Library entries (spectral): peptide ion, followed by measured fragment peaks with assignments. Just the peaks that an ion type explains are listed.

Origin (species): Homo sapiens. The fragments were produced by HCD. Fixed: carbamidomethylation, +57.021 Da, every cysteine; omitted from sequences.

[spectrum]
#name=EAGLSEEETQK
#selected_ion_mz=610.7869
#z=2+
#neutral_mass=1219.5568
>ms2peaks
102.055   5 [a1]
129.103   16 [y1-H2O]
130.087   5 [y1-NH3]
147.113   9 [y1]
173.093   21 [a2]
183.077   22 [b2-H2O]
201.088   8 [b2]
217.083   5 [int(SE)]
258.109   16 [b3]
258.145   9 [y2-NH3]
275.172   8 [y2]
346.125   5 [int(SEE)]
353.182   5 [b4-H2O]
376.219   15 [y3]
440.215   5 [b5-H2O]
505.262   11 [y4]
616.295   5 [y5-H2O]
634.305   21 [y5]
745.335   7 [y6-H2O]
763.347   22 [y6]
832.368   11 [y7-H2O]
833.360   5 [y7-NH3]
850.379   100 [y7]
963.465   7 [y8]
1020.485   27 [y9]
Match confidence: secure

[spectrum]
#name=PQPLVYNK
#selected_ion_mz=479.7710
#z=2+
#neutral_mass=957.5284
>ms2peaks
129.103   21 [y1-H2O]
130.087   5 [y1-NH3]
136.077   18 [immonium Y]
147.113   11 [y1]
183.150   6 [int(PL-CO)]
198.125   30 [a2]
211.145   21 [int(PL)]
226.119   79 [b2]
244.130   5 [y2-NH3]
261.156   14 [y2]
310.214   22 [int(PLV)]
377.183   5 [int(VYN)]
424.222   33 [y3]
523.289   18 [y4]
636.374   5 [y5]
733.427   100 [y6]
Match confidence: secure

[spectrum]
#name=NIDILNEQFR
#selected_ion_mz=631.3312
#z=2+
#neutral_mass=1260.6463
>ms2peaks
158.092   1 [y1-NH3]
175.119   9 [y1]
200.139   92 [a2]
201.123   7 [int(ID-CO)]
211.108   6 [b2-NH3]
228.134   40 [b2]
229.118   4 [int(ID)]
305.161   2 [y2-NH3]
322.187   4 [y2]
326.134   7 [b3-NH3]
342.201   2 [int(IDI)]
343.161   36 [b3]
428.249   3 [a4]
433.221   1 [y3-NH3]
450.245   9 [y3]
456.245   7 [b4]
579.288   9 [y4]
676.305   4 [y5-NH3]
693.329   38 [y5]
789.389   2 [y6-NH3]
806.414   49 [y6]
919.498   27 [y7]
1016.516   2 [y8-H2O]
1017.502   4 [y8-NH3]
1034.525   100 [y8]
Match confidence: secure

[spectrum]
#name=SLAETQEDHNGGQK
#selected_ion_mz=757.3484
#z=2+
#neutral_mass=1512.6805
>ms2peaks
129.102   5 [y1-H2O]
130.086   10 [y1-NH3]
147.113   14 [y1]
173.129   100 [a2]
201.087   24 [int(AE)]
201.124   78 [b2]
230.114   5 [int(TQ)]
272.161   40 [b3]
302.135   4 [int(AET)]
389.215   17 [y4]
401.204   10 [b4]
498.215   4 [y9-NH3++]
503.258   25 [y5]
557.249   29 [y10++]
612.766   14 [y11-H2O++]
621.771   18 [y11++]
640.317   34 [y6]
648.284   16 [y12-H2O++]
648.776   5 [y12-NH3++]
657.289   52 [y12++]
748.342   13 [precursor-H2O++]
755.343   31 [y7]
866.371   11 [y8-H2O]
884.387   48 [y8]
995.416   18 [y9-NH3]
1012.444   32 [y9]
1095.479   5 [y10-H2O]
1096.463   12 [y10-NH3]
1113.493   65 [y10]
1224.514   12 [y11-H2O]
1239.529   4 [b12]
1242.536   24 [y11]
1296.550   13 [y12-NH3]
1313.574   35 [y12]
Match confidence: secure